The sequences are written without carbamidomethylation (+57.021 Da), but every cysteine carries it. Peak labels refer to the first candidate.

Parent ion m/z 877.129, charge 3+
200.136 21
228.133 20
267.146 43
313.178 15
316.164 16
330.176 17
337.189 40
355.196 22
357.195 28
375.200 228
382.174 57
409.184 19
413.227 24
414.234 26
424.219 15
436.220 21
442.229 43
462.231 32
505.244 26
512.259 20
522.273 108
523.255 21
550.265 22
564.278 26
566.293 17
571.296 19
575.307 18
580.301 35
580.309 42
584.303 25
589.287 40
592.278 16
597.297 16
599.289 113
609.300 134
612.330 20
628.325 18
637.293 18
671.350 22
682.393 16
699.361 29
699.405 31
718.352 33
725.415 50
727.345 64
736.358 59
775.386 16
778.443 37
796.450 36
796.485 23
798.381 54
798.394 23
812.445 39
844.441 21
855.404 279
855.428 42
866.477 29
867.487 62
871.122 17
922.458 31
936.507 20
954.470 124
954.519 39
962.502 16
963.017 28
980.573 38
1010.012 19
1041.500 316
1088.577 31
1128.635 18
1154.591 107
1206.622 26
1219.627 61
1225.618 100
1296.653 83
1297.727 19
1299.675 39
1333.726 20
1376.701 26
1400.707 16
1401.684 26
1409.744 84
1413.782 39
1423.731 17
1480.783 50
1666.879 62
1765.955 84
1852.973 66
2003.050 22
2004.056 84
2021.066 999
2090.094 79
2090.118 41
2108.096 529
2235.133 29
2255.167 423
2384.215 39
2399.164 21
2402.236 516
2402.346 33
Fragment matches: 413.23 [y(3) +THR], 599.29 [y(5) +GE], 727.35 [y(6) +Q], 798.38 [y(7) +A], 855.40 [y(8) +G], 954.47 [y(9) +V], 1041.50 [y(10) +S], 1154.59 [y(11) +L], 1225.62 [y(12) +A], 1296.65 [y(13) +A], 1409.74 [y(14) +L], 1480.78 [y(15) +A], 1666.88 [y(17) +SV], 1765.96 [y(18) +V], 1852.97 [y(19) +S], 962.50 [y(20)^2 +A], 2021.07 [y(21) +P], 2108.10 [y(22) +S], 2255.17 [y(23) +F], 2402.24 [y(24) +F], 228.13 [b(2) +NI], 375.20 [b(3) +F], 522.27 [b(4) +F], 609.30 [b(5) +S], 2003.05 [y(21)-H2O], 2004.06 [y(21)-NH3], 2090.09 [y(22)-H2O], 2384.22 [y(24)-H2O], 357.20 [b(3)-H2O], 505.24 [b(4)-NH3], 592.28 [b(5)-NH3], 1219.63 [b(25)-NH3^2], 200.14 [a(2)], 871.12 [prec-H2O^3], 355.20 [internal PASV], 382.17 [internal FFS], 442.23 [internal PASVS]
Ranking: {"NIFFSPASVSVALAALSVGAQGETHR": "confident, 99%"}
Mods: none
Order taken from the database: N1-I2, S10-V11, G22-E23, T24-R26

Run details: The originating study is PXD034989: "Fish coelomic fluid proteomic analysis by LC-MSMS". The sample was digested using trypsin. The mass spectrometer was timsTOF Pro.